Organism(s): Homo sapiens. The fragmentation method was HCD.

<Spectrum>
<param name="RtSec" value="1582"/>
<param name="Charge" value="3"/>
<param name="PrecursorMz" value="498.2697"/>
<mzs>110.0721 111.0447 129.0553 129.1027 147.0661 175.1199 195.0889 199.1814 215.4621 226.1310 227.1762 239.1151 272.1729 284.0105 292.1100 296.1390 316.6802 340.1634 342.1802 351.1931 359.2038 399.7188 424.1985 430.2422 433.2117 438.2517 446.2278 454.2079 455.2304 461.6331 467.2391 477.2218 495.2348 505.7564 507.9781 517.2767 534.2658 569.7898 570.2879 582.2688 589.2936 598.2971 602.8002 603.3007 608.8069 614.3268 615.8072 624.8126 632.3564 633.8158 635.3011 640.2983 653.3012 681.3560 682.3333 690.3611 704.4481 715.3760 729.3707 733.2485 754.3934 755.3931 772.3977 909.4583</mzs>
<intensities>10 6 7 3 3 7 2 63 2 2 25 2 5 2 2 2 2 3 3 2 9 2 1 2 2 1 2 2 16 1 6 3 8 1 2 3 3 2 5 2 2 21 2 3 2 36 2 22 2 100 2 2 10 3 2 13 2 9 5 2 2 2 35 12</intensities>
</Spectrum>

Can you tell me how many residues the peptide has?
Number of residues: 16.

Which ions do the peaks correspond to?
175.1199 y1+ +R; 359.2038 y3+ +PS; 430.2422 y4+ +A; 517.2767 y5+ +S; 614.3268 y6+ +P; 715.3760 y7+ +T; 772.3977 y8+ +G; 909.4583 y9+ +H; 455.2304 y9++; 505.7564 y10++ +T; 534.2658 y11++ +G; 569.7898 y12++ +A; 598.2971 y13++ +G; 633.8158 y14++ +A; 690.3611 y15++ +L; 227.1762 b2+ +LL; 342.1802 y3-NH3+; 754.3934 y8-H2O+; 446.2278 y9-H2O++; 589.2936 y13-H2O++; 624.8126 y14-H2O++; 681.3560 y15-H2O++; 199.1814 a2+; 195.0889 HG internal; 239.1151 TH internal; 296.1390 GTH internal; 110.0721 Imm-H

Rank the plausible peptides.
LLAGAGTHGTPSAPSR
Probability: 0.99

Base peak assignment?
You are looking at y14++ at m/z 633.8158, which corresponds to the last 14 residues (AGAGTHGTPSAPSR), charge 2+.

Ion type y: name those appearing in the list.
y1, y3, y4, y5, y6, y7, y8, y9, y10, y11, y12, y13, y14 and y15.

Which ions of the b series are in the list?
b2.

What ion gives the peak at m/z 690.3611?
That peak, m/z 690.3611, is y15++: the last 15 residues (LAGAGTHGTPSAPSR), charge 2+.